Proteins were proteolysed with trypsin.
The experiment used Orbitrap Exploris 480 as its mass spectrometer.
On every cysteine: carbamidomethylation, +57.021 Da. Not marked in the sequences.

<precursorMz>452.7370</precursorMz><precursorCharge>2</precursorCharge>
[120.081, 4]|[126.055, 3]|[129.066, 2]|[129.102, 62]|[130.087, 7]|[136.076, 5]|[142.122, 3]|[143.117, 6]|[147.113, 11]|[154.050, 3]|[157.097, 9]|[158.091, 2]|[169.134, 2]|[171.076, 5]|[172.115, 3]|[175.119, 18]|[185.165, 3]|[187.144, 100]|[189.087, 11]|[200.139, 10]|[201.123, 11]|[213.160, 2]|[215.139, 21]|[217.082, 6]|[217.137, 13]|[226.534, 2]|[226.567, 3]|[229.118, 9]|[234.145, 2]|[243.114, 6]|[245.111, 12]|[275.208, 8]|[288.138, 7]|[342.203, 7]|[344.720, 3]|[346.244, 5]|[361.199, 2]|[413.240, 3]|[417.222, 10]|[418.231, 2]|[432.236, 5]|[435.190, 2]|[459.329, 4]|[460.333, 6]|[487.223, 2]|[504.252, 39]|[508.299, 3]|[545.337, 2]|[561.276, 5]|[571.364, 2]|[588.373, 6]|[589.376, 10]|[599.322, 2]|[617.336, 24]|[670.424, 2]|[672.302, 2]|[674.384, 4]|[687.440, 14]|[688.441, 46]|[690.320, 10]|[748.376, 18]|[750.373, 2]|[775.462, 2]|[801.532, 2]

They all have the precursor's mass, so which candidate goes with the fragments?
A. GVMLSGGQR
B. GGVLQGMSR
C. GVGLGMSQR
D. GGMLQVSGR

A; GVMLSGGQR. The b and y ion matches total 7 for A, 1 for B, 3 for C and 1 for D.

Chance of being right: 99%
Fragment matches:
129.102,a2
157.097,b2
158.091,y1-17
175.119,y1
288.138,b3
417.222,y4
487.223,y5-17
504.252,y5
599.322,y6-18
617.336,y6
748.376,y7